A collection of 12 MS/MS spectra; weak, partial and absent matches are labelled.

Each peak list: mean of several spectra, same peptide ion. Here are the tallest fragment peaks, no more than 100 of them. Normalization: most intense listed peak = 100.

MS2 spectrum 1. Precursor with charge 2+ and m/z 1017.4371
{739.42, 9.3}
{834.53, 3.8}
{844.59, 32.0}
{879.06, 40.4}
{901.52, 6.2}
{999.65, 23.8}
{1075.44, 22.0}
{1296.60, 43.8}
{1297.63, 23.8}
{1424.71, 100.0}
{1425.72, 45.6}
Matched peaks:
834.53  y7-NH3
1296.60  b8
1297.63  b8 iso1
1424.71  b9
1425.72  b9 iso1
Peptide: [iTRAQ8plex]-EAENC[Carbamidomethyl]DC[Carbamidomethyl]LQGFQVC[Carbamidomethyl]
Assignment confidence: 0.60
Lower-ranked matches: other, 0.40

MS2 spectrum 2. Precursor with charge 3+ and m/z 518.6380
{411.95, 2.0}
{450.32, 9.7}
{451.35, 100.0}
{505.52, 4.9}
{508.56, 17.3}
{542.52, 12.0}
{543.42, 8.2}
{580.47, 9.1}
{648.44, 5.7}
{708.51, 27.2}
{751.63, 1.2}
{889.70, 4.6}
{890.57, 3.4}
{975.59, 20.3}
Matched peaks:
451.35  y1
648.44  a3
708.51  y3
975.59  b6
Peptide: [iTRAQ8plex]-ELEGLEQK[iTRAQ8plex]
Assignment confidence: 0.90
Chemical formula: C54[13C]14H116N16[15N]2O22
Explained intensity: 68%
Taxon: Arabidopsis thaliana

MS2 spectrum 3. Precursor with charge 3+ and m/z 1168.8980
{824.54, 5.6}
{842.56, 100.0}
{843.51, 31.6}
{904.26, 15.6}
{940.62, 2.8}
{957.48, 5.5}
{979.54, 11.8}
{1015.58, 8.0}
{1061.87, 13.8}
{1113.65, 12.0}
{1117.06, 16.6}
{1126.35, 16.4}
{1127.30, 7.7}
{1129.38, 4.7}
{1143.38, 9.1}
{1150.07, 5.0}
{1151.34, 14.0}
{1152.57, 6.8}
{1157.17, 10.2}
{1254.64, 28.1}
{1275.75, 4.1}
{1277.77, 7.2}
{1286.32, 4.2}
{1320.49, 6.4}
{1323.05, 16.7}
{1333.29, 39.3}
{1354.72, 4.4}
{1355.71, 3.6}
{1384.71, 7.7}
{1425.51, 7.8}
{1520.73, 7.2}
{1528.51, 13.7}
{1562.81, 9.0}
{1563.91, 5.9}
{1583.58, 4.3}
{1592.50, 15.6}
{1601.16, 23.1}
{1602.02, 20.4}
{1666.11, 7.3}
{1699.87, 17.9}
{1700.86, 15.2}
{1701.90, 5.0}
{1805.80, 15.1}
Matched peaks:
824.54  y7-H2O
842.56  y7
843.51  y7 iso1
957.48  y8
979.54  b5
1061.87  y19 2+
1113.65  y10
1117.06  y20-H2O 2+
1126.35  y20 2+
1254.64  b7
1323.05  b20-H2O 2+
1520.73  b9
1562.81  y14
1563.91  y14 iso1
1592.50  b25-H2O 2+
1601.16  b25 2+
1666.11  b26 2+
1699.87  y15
1700.86  y15 iso1
1805.80  b12
Peptide: [iTRAQ8plex]-FWEVIC[Carbamidomethyl]DEHGIDHTGQYVGDSPLQLER
Assignment confidence: 0.90
Chemical formula: C148[13C]7H230N41[15N]O49S
Explained intensity: 64%
Taxon: Arabidopsis thaliana

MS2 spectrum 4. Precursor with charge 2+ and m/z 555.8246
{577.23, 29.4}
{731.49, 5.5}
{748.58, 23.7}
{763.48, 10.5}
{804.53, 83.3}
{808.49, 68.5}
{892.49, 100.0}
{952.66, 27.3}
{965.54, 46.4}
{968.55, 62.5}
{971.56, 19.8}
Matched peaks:
577.23  y5
731.49  y7-H2O
Peptide: [iTRAQ8plex]-GTASTLTR
Assignment confidence: 0.60
Lower-ranked matches: other, 0.40

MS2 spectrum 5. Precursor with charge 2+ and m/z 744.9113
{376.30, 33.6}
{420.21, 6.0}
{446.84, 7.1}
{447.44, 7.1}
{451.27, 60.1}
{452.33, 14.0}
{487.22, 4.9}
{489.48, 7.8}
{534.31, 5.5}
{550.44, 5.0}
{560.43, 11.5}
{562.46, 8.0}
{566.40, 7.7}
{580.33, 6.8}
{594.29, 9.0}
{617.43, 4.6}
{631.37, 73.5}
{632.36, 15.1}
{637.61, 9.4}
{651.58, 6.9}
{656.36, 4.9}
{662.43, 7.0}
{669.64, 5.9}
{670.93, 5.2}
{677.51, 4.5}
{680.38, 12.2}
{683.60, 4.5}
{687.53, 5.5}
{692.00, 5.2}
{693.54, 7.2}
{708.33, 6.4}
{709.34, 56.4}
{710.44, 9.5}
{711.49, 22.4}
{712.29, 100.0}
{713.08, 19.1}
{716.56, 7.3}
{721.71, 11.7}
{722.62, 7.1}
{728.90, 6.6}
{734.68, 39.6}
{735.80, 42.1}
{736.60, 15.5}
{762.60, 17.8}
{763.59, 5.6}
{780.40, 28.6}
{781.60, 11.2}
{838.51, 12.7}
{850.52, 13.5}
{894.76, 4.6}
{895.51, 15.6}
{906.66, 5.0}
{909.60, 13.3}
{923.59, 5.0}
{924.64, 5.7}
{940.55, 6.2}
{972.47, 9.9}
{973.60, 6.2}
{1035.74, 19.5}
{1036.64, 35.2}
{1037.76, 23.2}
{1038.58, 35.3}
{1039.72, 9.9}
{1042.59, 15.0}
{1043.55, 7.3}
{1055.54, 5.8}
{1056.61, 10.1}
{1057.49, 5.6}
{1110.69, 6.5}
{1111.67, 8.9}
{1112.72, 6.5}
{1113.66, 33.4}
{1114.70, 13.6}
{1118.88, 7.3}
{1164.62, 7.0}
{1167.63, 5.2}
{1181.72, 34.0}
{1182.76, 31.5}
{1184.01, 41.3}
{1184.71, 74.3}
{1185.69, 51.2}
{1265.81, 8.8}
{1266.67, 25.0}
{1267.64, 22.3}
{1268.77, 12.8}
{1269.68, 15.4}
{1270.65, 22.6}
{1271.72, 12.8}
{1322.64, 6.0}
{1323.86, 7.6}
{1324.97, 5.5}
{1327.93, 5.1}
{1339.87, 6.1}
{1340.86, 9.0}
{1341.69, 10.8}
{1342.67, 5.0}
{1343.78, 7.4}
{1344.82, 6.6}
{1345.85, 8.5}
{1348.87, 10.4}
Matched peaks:
376.30  b1
447.44  b2
451.27  y1
452.33  y1 iso1
562.46  y2-H2O
566.40  a3
580.33  y2
594.29  b3
651.58  y3
709.34  b4
710.44  b4 iso1
735.80  p-H2O 2+
780.40  y4
838.51  b5
895.51  y5
909.60  b6
1038.58  b7
1039.72  b7 iso1
1042.59  y6
1043.55  y6 iso1
1113.66  y7
1114.70  y7 iso1
Peptide: [iTRAQ8plex]-AAFDEAEK[iTRAQ8plex]
Assignment confidence: 0.99
Chemical formula: C52[13C]14H105N15[15N]2O21
Explained intensity: 28%

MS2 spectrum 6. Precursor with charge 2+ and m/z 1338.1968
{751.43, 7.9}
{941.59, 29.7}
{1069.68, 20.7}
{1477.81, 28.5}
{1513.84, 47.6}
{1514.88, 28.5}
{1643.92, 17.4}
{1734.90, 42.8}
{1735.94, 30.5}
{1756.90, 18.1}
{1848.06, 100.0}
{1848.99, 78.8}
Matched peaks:
941.59  y9
1069.68  y10
1477.81  b11
1513.84  y14
1514.88  y14 iso1
1734.90  b13
1735.94  b13 iso1
1848.06  b14
1848.99  b14 iso1
Peptide: [iTRAQ8plex]-NAMEGLLESVEEQIPIGSAEVR
Assignment confidence: 0.60
Lower-ranked matches: other, 0.40

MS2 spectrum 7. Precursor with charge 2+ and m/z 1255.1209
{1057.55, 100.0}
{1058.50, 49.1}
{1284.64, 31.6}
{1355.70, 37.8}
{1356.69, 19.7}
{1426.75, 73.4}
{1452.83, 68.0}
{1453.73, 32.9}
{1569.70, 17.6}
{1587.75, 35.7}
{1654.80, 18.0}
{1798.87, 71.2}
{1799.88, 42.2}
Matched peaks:
1057.55  b7
1058.50  b7 iso1
1284.64  b9
1355.70  b10
1356.69  b10 iso1
1426.75  b11
1452.83  y10
1453.73  y10 iso1
1569.70  b12-NH3
1654.80  y12
1798.87  b14
1799.88  b14 iso1
Peptide: [iTRAQ8plex]-YAGC[Carbamidomethyl]VSDLNAAC[Carbamidomethyl]PDM[Oxidation]LK[iTRAQ8plex]
Assignment confidence: 0.90
Chemical formula: C92[13C]14H173N27[15N]2O34S3
Explained intensity: 94%
Taxon: Arabidopsis thaliana

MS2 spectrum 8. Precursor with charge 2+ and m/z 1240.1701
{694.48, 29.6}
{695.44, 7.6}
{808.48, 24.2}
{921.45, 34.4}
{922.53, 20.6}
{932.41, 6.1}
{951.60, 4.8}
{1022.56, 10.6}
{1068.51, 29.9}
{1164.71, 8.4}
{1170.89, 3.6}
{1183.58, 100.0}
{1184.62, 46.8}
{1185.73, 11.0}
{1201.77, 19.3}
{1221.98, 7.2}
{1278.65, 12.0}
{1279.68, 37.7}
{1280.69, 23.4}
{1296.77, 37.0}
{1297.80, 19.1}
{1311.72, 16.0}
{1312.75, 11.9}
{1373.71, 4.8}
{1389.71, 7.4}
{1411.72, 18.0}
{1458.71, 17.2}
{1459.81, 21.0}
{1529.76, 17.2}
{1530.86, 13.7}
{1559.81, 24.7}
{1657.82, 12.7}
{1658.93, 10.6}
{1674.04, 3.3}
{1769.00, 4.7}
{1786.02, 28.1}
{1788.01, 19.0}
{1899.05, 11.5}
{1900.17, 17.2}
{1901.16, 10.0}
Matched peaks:
694.48  b3
695.44  b3 iso1
808.48  b4
921.45  b5
922.53  b5 iso1
932.41  y5-H2O
1068.51  b6
1183.58  b7
1184.62  b7 iso1
1278.65  y8-H2O
1279.68  y8-NH3
1280.69  y8-NH3 iso1
1296.77  y8
1297.80  y8 iso1
1311.72  b8
1312.75  b8 iso1
1411.72  y9
1458.71  b9
1529.76  b10
1530.86  b10 iso1
1657.82  b11
1658.93  b11 iso1
1786.02  y12
1899.05  y13
Peptide: [iTRAQ8plex]-EFINIFDQFAQELEK[iTRAQ8plex]
Assignment confidence: 0.99
Chemical formula: C101[13C]14H175N25[15N]2O33
Explained intensity: 77%

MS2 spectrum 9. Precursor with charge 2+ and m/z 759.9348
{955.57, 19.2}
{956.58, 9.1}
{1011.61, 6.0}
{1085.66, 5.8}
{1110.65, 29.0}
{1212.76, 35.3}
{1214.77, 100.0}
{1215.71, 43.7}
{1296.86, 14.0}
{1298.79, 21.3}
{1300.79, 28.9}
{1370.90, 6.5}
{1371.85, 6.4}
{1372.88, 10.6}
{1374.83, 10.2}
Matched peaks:
955.57  b6
956.58  b6 iso1
Peptide: [iTRAQ8plex]-AATYDEIK[iTRAQ8plex]
Assignment confidence: 0.60
Lower-ranked matches: other, 0.40

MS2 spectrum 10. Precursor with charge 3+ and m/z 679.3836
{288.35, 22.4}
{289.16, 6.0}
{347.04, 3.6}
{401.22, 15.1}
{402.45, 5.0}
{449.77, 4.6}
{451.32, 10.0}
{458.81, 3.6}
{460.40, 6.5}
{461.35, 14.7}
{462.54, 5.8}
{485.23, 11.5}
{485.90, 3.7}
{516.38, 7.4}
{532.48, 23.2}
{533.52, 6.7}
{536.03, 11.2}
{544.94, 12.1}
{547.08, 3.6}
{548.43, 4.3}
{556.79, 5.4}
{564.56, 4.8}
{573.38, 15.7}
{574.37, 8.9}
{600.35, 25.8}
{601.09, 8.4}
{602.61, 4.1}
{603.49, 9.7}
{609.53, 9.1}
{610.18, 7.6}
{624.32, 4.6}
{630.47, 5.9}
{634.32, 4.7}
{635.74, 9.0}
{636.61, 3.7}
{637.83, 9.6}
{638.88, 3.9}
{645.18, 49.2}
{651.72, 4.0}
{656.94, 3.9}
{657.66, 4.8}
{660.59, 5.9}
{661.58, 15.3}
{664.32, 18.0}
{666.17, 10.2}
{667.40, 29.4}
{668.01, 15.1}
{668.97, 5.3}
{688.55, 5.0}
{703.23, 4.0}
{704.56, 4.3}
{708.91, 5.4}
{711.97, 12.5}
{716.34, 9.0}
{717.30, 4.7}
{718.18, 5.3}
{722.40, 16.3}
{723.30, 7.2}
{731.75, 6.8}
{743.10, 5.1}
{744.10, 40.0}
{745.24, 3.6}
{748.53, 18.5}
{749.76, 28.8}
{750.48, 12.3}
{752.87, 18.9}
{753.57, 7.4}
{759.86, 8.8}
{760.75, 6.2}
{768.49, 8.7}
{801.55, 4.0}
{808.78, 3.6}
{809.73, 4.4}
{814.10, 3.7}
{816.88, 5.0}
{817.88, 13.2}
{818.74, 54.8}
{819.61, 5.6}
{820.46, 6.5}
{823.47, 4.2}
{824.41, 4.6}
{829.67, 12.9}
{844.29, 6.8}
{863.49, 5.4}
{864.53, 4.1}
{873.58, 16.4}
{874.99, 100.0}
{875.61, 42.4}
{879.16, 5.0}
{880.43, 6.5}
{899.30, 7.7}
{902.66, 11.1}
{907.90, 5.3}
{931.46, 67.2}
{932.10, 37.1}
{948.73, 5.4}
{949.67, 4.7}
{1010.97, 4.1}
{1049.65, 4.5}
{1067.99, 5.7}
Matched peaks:
288.35  y2
532.48  y4
533.52  y4 iso1
536.03  b8-H2O 2+
544.94  b8 2+
603.49  b3
609.53  b9 2+
645.18  b10 2+
661.58  y5
744.10  b12-H2O 2+
748.53  y6
801.55  y7-H2O
818.74  b13 2+
829.67  b5
874.99  b14 2+
931.46  b15 2+
1049.65  y9
Peptide: [iTRAQ8plex]-QAVLLSATEASEMILR
Assignment confidence: 0.99
Chemical formula: C81[13C]7H154N23[15N]O28S
Explained intensity: 39%
Taxon: Arabidopsis thaliana

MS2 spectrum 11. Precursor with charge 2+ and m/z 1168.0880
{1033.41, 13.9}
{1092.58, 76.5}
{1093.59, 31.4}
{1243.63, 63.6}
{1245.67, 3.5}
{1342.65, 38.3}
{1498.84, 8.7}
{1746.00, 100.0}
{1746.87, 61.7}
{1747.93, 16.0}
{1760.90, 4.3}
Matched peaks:
1033.41  y9
1092.58  b8
1093.59  b8 iso1
1243.63  y11
1342.65  y12
1498.84  b12-H2O
1746.00  b14
1746.87  b14 iso1
Peptide: [iTRAQ8plex]-SLAAC[Carbamidomethyl]ADVPITINDPGC[Carbamidomethyl]TR
Assignment confidence: 0.60
Lower-ranked matches: other, 0.40

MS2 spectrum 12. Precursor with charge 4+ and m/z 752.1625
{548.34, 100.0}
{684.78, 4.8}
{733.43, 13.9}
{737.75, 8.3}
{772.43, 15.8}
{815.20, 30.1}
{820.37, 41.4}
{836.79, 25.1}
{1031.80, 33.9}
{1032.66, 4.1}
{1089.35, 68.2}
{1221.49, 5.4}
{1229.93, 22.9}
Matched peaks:
548.34  y2
733.43  y4
737.75  b1
772.43  b8 2+
836.79  b9 2+
1031.80  b12 2+
1221.49  b16-NH3 2+
1229.93  b16 2+
Peptide: [iTRAQ8plex]-K[iTRAQ8plex]TPNSYMLQQFDNPANPK[iTRAQ8plex]
Assignment confidence: 0.90
Chemical formula: C113[13C]21H213N34[15N]3O38S
Explained intensity: 60%
Taxon: Arabidopsis thaliana

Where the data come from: Material from Arabidopsis thaliana was analysed. Note that fragmentation was by CID. Low-resolution MS/MS; allow 0.5 m/z on fragment masses.